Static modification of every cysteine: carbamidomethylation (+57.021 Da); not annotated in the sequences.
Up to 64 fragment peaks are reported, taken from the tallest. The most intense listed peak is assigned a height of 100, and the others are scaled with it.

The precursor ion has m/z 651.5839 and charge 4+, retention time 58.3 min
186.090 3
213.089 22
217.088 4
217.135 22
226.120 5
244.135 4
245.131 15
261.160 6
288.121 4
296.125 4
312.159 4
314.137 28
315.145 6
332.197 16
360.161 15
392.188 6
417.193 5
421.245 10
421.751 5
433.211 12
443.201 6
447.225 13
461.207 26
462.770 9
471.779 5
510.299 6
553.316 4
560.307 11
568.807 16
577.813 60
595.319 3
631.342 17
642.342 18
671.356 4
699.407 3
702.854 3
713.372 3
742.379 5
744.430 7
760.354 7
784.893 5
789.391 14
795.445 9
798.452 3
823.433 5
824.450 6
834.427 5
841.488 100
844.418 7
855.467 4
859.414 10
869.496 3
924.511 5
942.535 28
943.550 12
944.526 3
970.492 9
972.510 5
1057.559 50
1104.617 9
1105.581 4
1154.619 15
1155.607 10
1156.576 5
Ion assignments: 699.407: y6, 553.316: b5, 795.445: b7 +IE, 924.511: b8-18
What it could be:
* ERPGLIEFEECDTASAVEGIKPR, 55%
* other, 45%
Measured neutral mass: 2602.306 Da

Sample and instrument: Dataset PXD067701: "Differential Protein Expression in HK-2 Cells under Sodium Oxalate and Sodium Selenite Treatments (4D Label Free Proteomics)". Biological source: Homo sapiens. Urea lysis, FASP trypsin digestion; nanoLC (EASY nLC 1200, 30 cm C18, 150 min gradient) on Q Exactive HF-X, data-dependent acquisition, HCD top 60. Sample details: strain: HK-2; material: cells. Enzymatic digestion was performed using trypsin. Spectra were acquired by HCD fragmentation.